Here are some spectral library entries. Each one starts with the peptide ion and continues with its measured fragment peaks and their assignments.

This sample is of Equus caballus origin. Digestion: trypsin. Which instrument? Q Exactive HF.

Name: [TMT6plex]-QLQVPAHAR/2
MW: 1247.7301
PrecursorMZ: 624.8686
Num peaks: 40
110.072 668 Imm-H
112.087 106 Imm-R-17
134.076 91
158.092 164 y_1-17
175.119 999 y_1
176.160 103
209.103 110 int AH
229.129 145 y_2-17
230.170 706 tag ion
246.156 124 y_2
248.180 161
253.150 110
281.144 199
306.156 120 int PAH
328.197 109
330.233 261 a_1
352.218 189
358.228 415 b_1
366.188 148 y_3-17
471.313 173 b_2
502.297 103 b_7^2
534.278 263 y_5-17
551.304 378 y_5
553.312 102
588.821 114
599.371 540 b_3
602.998 106
603.331 143
603.665 101
608.335 134
616.358 236 precursor-17^2
650.372 124 y_6
698.439 475 b_4
778.431 167 y_7
866.529 304 b_6
891.515 330 y_8
1019.580 157
1090.614 297
1091.612 486
1092.612 531
Reliability: very strong

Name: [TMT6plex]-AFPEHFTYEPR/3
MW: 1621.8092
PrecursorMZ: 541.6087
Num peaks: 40
110.072 999 Imm-H
112.087 23 Imm-R-17
115.087 20
120.081 176 Imm-F
125.071 29
136.076 42 Imm-Y
140.082 23
156.077 85
158.092 32 y_1-17
175.119 101 y_1
230.170 145 tag ion
237.123 21 int TY-28
248.181 37
255.145 126 y_2-17
257.140 27 int HF-28
265.118 20 int TY
272.172 327 y_2
273.212 37 a_1
285.134 39 int HF
301.207 131 b_1
366.178 20
392.221 20
406.219 90 b_5^2
420.281 43 a_2
448.276 321 b_2
464.566 22
521.272 22 b_7-18^2
528.775 23
531.298 23
545.329 19 b_3
564.278 44 y_4
571.800 25
585.797 100
646.376 110 a_4
665.325 143 y_5
674.371 350 b_4
678.364 20
779.414 20
812.393 133 y_6
949.453 25 y_7
Reliability: very strong

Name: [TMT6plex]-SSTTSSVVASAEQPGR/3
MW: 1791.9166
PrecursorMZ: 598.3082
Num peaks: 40
110.072 999
136.076 377
158.092 136 y_1-17
175.119 547 y_1
230.170 960 tag ion
248.181 961
257.161 152
294.663 196
297.156 397
300.687 147
312.166 380 y_3-17
325.150 248
329.193 411 y_3
372.690 193 y_7^2
376.276 421
431.229 111
457.252 229 y_4
458.779 194
463.308 592
498.266 141 y_10-18^2
505.281 234 b_3
562.789 244
564.355 143
586.294 283 y_5
600.366 151
606.329 167 b_4
625.315 116
657.331 255 y_6
675.350 202 b_5-18
693.363 216 b_5
744.364 665 y_7
752.398 139 a_6
762.383 722 b_6-18
763.447 109
780.393 762 b_6
815.400 726 y_8
817.981 276
861.450 140 b_7-18
879.462 463 b_7
914.469 324 y_9
Reliability: very strong